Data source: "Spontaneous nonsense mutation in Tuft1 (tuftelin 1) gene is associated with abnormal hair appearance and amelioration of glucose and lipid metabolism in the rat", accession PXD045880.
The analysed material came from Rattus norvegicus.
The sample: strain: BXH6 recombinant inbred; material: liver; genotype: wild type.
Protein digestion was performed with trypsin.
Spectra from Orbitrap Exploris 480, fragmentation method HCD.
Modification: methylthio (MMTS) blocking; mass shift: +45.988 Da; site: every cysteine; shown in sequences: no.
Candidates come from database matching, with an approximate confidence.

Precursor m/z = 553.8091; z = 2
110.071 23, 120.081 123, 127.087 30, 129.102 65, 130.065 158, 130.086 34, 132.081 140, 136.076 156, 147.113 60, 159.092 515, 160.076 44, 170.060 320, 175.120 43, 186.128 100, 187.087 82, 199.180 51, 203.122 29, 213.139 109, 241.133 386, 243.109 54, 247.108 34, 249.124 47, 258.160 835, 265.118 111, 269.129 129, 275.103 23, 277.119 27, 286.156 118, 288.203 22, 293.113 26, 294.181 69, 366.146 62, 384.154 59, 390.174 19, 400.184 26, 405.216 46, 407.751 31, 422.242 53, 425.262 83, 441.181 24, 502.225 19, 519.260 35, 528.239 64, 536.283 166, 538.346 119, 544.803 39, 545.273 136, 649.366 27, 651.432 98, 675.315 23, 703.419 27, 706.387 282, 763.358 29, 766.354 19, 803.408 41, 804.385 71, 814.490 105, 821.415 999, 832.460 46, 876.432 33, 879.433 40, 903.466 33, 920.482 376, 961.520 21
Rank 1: EYYLLHLR
How sure: 90%
Could also be: none in contention
Modifications: none | Precursor mass error: +10.5 ppm | Intensity explained: 12% | Bonds covered: 6 of 7 | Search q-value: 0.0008 | Protein match: Immunoglobulin-binding protein 1 (Igbp1, O08836) | Location: 192-199 | Protein's organism: Rattus norvegicus | Neutral mass: 1105.604 Da
Peaks accounted for: 110.071 = H immonium; 136.076 = Y immonium; 175.120 = y1; 265.118 = a2; 275.103 = b2-H2O; 288.203 = y2; 293.113 = b2; 407.751 = y6^2+; 425.262 = y3; 538.346 = y4; 544.803 = precursor-H2O^2+; 651.432 = y5; 814.490 = y6
Likely also present: WVDGINQFK (2+, m/z 553.79): 147.113 = y1; 286.156 = b2; 294.181 = y2; 422.242 = y3; 536.283 = y4; 649.366 = y5; 706.387 = y6; 821.415 = y7; 920.482 = y8